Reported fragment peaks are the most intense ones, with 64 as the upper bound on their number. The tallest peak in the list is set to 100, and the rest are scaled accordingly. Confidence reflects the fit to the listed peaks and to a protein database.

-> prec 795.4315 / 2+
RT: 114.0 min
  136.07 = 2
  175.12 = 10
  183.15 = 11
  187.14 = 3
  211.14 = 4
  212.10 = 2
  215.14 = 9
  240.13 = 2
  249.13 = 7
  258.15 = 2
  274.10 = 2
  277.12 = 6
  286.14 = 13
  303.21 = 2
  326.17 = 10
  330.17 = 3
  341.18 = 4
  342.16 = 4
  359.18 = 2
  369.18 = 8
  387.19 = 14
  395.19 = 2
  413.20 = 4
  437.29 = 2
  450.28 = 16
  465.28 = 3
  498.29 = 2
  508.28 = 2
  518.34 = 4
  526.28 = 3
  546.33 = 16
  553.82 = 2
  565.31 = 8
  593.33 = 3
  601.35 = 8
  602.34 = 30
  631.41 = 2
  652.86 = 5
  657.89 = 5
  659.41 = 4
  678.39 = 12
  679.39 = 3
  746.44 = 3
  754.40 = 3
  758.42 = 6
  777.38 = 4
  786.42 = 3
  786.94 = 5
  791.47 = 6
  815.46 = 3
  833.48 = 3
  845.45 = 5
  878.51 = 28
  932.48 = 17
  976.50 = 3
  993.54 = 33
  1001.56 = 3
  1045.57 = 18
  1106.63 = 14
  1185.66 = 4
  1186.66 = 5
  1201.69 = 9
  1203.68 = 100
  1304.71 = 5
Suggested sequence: GDLTPLDSLIDFKR 99%
Calculated monoisotopic mass: 1588.8461 Da | Share of listed intensity explained: 67% | Cleavages seen: 11 of 13 | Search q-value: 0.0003 | Protein match: Gasdermin-A (GSDMA, Q96QA5) | Residues: 19-32 | Protein's organism: Homo sapiens | Precursor neutral mass: 1588.848 Da | Order not fixed by the main ion series: G1-L3
Assigned peaks: y1+ at 175.12, y2+ at 303.21, y3+ at 450.28, y4+ at 565.31, y5+ at 678.39, y6+ at 791.47, y7+ at 878.51, y8+ at 993.54, y9+ at 1106.63, y9++ at 553.82, y10+ at 1203.68, y10++ at 602.34, y11+ at 1304.71, y11++ at 652.86, b3+ at 286.14, b4+ at 387.19, y10-H2O+ at 1185.66, y10-NH3+ at 1186.66, b4-H2O+ at 369.18, a3+ at 258.15, int. PL-CO at 183.15, int. LT-CO at 187.14, int. PL at 211.14, int. LT at 215.14, int. PLD at 326.17, int. DLT at 330.17, int. PLDS at 413.20

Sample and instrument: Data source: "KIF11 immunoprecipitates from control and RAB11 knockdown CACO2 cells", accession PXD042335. The sample was sourced from Homo sapiens. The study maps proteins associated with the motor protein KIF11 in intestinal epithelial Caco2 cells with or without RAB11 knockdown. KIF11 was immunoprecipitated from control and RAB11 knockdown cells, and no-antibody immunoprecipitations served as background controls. Recorded for this sample: strain: Caco2; material: cell lysate immunoprecipitate. For digestion, trypsin was used. MS2 spectra: HCD, acquired on Q Exactive HF.